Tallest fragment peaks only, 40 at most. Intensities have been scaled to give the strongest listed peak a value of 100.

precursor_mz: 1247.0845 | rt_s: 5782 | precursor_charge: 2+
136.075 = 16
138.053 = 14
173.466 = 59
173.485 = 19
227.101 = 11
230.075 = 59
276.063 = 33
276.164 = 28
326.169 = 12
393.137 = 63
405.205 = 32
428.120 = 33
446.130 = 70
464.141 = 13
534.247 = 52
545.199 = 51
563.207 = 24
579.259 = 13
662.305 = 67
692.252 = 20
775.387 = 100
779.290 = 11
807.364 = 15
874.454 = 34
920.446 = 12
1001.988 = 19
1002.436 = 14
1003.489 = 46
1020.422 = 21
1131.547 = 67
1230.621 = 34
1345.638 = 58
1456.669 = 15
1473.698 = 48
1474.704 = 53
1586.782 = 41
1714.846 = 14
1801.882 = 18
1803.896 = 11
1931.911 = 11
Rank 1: DC[Carbamidomethyl]STVESQLQDVQEVLQEETR
Estimated probability: 90%
Modified residues: carbamidomethylation on C2
Molecular formula: C100H165N29O43S
Matched intensity: 71%
Bonds covered: 17 of 20
Protein: Myosin-9 (ROHU_007239, A0A498MEV5)
Residues: 805-825
Precursor neutral mass: 2492.154 Da
Residues the ladder does not order: D1-C2, S3-T4, T20-R21
Marked peaks: y2 (276.164), y3 (405.205), y4 (534.247), y5 (662.305), y6 (775.387), y7 (874.454), y8 (1003.489), y9 (1131.547), y10 (1230.621), y11 (1345.638), y12 (1473.698), y13 (1586.782), y14 (1714.846), y15 (1801.882), b2 (276.063), b4 (464.141), b5 (563.207), b6 (692.252), b9 (1020.422), y12-NH3 (1456.669), b4-H2O (446.130), b5-H2O (545.199), y12 isotope (1474.704)
Another precursor seems to contribute: DNYVPEVSALDQEIIEVDTDTK (2+, m/z 1247.10): b2 (230.075), b3 (393.137), y5 (579.259), y7 (807.364), y8 (920.446)

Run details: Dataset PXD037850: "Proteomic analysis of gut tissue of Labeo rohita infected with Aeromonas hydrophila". Organism of origin: Labeo rohita. The sample: material: intestine tissue; treatment: vehicle (PBS injection); time: 48 hours post infection. Digested with trypsin. Instrument and fragmentation method: Orbitrap Fusion, HCD.